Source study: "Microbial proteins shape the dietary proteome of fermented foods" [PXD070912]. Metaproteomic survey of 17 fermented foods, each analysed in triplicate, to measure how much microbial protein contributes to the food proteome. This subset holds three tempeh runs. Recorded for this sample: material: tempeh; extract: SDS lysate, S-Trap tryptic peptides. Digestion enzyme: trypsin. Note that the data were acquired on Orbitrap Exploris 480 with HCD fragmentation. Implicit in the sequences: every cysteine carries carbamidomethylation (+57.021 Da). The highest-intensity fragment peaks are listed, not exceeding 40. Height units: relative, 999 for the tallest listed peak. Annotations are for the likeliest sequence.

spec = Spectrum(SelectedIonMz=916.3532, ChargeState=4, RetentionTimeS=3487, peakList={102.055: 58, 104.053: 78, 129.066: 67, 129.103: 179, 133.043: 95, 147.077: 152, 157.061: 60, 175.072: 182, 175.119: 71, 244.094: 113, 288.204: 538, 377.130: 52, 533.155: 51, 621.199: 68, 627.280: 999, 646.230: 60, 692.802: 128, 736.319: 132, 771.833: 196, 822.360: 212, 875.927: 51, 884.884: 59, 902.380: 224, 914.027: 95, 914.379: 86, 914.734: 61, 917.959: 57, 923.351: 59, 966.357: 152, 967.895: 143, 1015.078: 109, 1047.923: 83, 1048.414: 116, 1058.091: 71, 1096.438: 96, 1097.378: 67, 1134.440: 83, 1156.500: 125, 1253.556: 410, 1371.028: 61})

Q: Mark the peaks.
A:
175.12: y1
288.20: y2
1156.50: y9
1253.56: y10
627.28: y10(2+)
692.80: y11(2+)
736.32: y12(2+)
771.83: y13(2+)
822.36: y14(2+)
902.38: y15(2+)
967.90: y16(2+)
1047.92: y17(2+)
914.03: y22(3+)
1134.44: y28(3+)
175.07: b2
377.13: b4
621.20: b6
923.35: b9
157.06: b2-H2O
244.09: b3-H2O
147.08: a2
646.23: internal PCCDL
102.06: E immonium
104.05: M immonium
133.04: C(cam) immonium

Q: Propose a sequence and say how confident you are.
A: SSSDDESSKPCCDLCMCTASMPPQCHCADIR [99%]

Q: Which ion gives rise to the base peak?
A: Peak m/z 627.280 -> y10(2+): the last 10 residues (PPQCHCADIR), charge 2+.

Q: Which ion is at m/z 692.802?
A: The signal at m/z 692.802 corresponds to y11(2+), namely the last 11 residues (MPPQCHCADIR), charge 2+.

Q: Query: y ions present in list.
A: y1, y2, y9, y10, y11, y12, y13, y14, y15, y16, y17, y22 and y28.